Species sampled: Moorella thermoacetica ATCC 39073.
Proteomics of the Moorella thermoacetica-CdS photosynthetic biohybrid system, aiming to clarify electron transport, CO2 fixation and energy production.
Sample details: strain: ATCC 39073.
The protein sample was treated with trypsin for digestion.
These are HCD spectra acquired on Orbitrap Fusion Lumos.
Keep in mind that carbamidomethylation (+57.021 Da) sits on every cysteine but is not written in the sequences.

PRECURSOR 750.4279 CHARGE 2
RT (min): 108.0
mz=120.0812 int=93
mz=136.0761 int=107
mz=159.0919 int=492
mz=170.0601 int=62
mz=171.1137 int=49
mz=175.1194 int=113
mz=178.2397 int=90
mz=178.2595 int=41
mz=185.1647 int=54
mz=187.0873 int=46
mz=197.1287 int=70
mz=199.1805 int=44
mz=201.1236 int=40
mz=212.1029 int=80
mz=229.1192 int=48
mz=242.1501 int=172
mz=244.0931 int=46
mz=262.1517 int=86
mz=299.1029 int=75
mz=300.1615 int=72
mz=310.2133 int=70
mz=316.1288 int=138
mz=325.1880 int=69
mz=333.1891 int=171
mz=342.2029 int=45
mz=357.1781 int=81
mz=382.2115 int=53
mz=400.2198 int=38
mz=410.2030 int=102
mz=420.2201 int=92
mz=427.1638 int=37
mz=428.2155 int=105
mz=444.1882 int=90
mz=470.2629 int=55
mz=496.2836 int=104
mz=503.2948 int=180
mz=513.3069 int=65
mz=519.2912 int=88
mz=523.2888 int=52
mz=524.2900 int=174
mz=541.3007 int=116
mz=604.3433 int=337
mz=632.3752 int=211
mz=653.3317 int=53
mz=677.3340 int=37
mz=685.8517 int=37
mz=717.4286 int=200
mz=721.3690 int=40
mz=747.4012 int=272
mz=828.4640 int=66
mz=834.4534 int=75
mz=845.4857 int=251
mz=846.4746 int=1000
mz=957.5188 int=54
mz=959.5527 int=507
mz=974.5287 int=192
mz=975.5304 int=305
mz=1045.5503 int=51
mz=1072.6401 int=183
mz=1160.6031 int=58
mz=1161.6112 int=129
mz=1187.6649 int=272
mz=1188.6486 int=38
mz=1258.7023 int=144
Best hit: AGLADLIVDIVSTGR
Confidence: 0.99
Modified residues: none | Calculated monoisotopic mass: 1498.8355 Da | Bond coverage: 11 of 14 | Measured neutral mass: 1498.841 Da
What each peak is: int(GL) = 171.11, y1 = 175.12, int(DL-CO) = 201.12, int(DL) = 229.12, b3 = 242.15, y3 = 333.19, int(DLI) = 342.20, int(GLAD) = 357.18, a5 = 400.22, b5-H2O = 410.20, y4 = 420.22, b5 = 428.22, a6 = 513.31, y5 = 519.29, b6-H2O = 523.29, b6 = 541.30, y6 = 632.38, y7 = 747.40, y8-H2O = 828.46, y8 = 846.47, y9 = 959.55, y10 = 1072.64, y11 = 1187.66, y12 = 1258.70